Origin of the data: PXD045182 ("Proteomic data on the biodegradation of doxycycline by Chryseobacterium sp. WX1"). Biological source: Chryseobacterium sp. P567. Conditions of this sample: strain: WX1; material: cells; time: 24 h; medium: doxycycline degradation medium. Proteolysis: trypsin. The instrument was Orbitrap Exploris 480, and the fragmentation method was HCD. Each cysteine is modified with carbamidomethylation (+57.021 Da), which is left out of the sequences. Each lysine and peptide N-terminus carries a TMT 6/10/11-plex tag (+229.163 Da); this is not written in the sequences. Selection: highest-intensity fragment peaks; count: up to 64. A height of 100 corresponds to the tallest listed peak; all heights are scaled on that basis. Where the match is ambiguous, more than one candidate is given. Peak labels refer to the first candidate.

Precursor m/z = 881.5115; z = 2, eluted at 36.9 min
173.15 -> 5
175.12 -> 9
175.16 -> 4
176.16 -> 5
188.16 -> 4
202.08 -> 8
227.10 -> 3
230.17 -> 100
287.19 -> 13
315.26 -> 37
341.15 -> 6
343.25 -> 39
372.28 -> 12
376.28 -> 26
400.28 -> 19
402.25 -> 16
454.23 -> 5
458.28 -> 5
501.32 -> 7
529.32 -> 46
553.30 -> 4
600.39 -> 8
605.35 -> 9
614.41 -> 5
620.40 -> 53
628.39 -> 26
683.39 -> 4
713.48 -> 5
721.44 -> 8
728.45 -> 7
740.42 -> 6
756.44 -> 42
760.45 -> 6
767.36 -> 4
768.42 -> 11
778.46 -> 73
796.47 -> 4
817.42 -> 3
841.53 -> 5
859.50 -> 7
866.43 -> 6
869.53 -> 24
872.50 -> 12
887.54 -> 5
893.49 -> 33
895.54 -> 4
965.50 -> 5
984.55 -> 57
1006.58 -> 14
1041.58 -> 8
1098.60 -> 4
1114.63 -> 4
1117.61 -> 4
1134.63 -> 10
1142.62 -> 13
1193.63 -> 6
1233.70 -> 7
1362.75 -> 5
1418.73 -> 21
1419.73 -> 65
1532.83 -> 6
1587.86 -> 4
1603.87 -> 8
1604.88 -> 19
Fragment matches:
y1 +K	376.28
y3 +PF	620.40
y4 +T	721.44
y5 +G	778.46
y6 +N[Deamidated]	893.49
y7 +L	1006.58
y8 +Q	1134.63
y9 +V	1233.70
y10 +E	1362.75
b1 +G	287.19
b2 +I	400.28
b3 +E	529.32
b4 +V	628.39
b5 +Q	756.44
b6 +L	869.53
b7 +N[Deamidated]	984.55
b8 +G	1041.58
b9 +T	1142.62
y5-H2O	760.45
y8-NH3	1117.61
a2	372.28
a3	501.32
a4	600.39
a5	728.45
a6	841.53
a9	1114.63
parent-H2O^2	872.50
tag ion	230.17
Sequence: GIEVQLN[Deamidated]GTPFK
Conf.: 99%
PTMs: deamidation on N7; Formula: C75[13C]8H134N16[15N]2O23; Monoisotopic mass: 1761.0078 Da; Matched intensity: 64%; Backbone bonds with an ion: 10 of 11; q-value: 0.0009; From protein: SusC/RagA family TonB-linked outer membrane protein (AOB46_06790, A0A0N0IX52); Location: 711-722; Precursor neutral mass: 1761.008 Da